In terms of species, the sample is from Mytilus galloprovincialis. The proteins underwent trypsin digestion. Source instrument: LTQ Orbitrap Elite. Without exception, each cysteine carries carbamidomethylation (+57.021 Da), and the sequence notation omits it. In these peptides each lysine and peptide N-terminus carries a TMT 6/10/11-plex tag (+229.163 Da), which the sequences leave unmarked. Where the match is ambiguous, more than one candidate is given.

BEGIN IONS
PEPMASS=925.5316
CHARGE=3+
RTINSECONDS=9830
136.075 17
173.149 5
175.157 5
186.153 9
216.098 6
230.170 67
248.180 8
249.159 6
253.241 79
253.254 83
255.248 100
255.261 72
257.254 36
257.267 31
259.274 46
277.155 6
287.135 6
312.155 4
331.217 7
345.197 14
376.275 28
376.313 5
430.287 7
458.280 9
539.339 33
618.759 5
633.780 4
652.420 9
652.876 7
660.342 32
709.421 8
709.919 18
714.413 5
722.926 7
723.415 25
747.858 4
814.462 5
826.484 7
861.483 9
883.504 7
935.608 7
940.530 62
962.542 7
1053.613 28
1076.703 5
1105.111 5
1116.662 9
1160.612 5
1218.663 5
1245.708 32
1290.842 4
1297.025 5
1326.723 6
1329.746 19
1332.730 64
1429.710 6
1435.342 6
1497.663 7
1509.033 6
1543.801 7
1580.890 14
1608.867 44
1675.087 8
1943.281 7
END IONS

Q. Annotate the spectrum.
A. 376.275 y1 +K | 539.339 y2 +Y | 652.420 y3 +I | 826.484 y5 +SS | 883.504 y6 +G | 940.530 y7 +G | 1053.613 y8 +I | 1329.746 y10 +YI | 345.197 b1 +D | 458.280 b2 +L | 660.342 b4 +SD | 1116.662 b6 +KV | 1245.708 b7 +E | 1332.730 b8 +S | 723.415 b9(2+) +I | 1608.867 b10 +Y | 861.483 b11(2+) +I | 714.413 b9-18(2+) | 430.287 a2 | 1580.890 a10 | 136.075 immonium Y | 230.170 intact tag

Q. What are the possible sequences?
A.
1. DLSDKVESIYIIGGSSIYK: 99%

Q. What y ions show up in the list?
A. y1, y2, y3, y5, y6, y7, y8 and y10.

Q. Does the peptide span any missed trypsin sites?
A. The sequence shows 1: after K5.

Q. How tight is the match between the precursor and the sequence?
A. Calculation gives m/z 925.5313, hence an error of +0.3 ppm.

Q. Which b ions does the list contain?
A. b1, b2, b4, b6, b7, b8, b9, b10 and b11.